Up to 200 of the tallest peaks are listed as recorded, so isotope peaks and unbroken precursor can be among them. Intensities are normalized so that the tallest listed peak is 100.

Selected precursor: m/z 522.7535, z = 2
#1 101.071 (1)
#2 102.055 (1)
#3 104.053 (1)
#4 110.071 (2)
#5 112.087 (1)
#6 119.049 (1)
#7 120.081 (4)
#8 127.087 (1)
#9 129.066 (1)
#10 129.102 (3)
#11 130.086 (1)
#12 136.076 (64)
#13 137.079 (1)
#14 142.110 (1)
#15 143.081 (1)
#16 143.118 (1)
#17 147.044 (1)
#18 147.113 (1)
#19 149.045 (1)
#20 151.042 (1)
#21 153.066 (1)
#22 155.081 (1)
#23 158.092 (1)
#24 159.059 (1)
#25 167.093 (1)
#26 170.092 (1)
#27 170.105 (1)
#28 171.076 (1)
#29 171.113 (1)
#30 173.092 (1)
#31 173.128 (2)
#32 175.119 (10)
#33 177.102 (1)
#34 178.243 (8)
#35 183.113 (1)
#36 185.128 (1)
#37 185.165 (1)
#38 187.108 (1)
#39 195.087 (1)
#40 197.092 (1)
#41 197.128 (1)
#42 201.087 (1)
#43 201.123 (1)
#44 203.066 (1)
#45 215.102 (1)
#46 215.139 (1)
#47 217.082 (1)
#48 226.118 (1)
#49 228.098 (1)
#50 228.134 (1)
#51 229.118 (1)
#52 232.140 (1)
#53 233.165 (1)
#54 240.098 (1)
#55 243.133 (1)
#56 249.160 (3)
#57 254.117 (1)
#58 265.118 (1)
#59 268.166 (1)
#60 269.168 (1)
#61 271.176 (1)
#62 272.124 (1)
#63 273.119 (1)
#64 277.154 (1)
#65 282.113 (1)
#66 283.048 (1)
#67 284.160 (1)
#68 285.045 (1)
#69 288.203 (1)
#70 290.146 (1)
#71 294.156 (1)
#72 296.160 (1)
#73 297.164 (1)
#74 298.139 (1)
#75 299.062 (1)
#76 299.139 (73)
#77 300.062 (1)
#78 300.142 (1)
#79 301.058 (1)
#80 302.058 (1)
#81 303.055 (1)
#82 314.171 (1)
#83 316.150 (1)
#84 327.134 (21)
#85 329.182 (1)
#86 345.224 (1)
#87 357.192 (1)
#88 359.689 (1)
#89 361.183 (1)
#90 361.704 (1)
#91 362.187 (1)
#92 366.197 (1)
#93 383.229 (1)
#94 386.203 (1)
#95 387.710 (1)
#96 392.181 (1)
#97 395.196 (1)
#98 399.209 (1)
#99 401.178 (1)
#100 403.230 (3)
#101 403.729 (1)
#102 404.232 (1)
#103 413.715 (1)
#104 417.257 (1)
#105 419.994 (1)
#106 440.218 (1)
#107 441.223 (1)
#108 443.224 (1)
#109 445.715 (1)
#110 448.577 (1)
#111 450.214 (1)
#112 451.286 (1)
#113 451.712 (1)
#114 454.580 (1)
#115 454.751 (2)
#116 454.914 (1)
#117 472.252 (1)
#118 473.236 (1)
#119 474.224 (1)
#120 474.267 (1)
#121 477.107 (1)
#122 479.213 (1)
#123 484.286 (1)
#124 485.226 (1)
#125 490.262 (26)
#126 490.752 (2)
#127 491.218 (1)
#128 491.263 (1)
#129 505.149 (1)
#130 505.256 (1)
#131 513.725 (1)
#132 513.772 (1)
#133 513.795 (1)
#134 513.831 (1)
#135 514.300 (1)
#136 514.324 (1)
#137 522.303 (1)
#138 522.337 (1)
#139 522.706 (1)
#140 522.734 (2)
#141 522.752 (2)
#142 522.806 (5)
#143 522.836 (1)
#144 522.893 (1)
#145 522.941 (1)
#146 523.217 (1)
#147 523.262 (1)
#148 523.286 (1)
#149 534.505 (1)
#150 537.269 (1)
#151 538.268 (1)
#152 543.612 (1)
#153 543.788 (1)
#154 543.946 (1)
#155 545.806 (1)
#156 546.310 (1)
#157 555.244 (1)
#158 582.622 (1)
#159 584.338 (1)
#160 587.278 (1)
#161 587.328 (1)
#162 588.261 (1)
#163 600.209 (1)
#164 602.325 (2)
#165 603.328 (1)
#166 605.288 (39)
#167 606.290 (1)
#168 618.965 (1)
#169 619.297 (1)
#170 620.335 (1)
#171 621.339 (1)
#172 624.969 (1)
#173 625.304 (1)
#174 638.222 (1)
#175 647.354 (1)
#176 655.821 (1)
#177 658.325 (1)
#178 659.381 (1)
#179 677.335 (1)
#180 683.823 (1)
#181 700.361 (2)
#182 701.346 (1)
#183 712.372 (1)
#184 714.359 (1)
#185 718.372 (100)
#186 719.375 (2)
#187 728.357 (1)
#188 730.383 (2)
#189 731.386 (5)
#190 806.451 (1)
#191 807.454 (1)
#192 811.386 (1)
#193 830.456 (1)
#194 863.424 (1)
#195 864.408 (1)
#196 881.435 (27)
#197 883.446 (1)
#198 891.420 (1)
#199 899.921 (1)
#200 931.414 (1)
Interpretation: YYLDSLDR
Probability: 99%
Intensity explained: 77%; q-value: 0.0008; Species: Homo sapiens; Observed mass: 1043.492 Da
Ions assigned: immonium R-NH3 112.087, immonium Y 136.076, immonium Y M+1 137.079, y1-NH3 158.092, int(SL-CO) 173.128, y1 175.119, int(SL-H2O) 183.113, int(SL) 201.123, int(DS) 203.066, int(LD) 229.118, int(YL-CO) 249.160, y2-NH3 273.119, int(YL) 277.154, y2 290.146, int(LDS-H2O) 298.139, a2 299.139, a2 M+1 300.142, int(LDS) 316.150, b2 327.134, y6++ 359.689, y3-NH3 386.203, int(YLD) 392.181, y3 403.230, y3 M+1 404.232, b3 440.218, b3 M+1 441.223, y4-H2O 472.252, y4-NH3 473.236, int(YLDS) 479.213, y4 490.262, y4 M+1 491.263, precursor++ 522.752, b4 555.244, y5-H2O 587.278, y5-NH3 588.261, y5 605.288, y5 M+1 606.290, y6-H2O 700.361, y6-NH3 701.346, y6 718.372, y6 M+1 719.375, y7-H2O 863.424, y7-NH3 864.408, y7 881.435

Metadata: Source organism: Homo sapiens. Sample details: material: post mortem brain cortex. The proteins were cleaved with trypsin. Mass spectrometer Orbitrap Fusion Lumos, fragmentation HCD.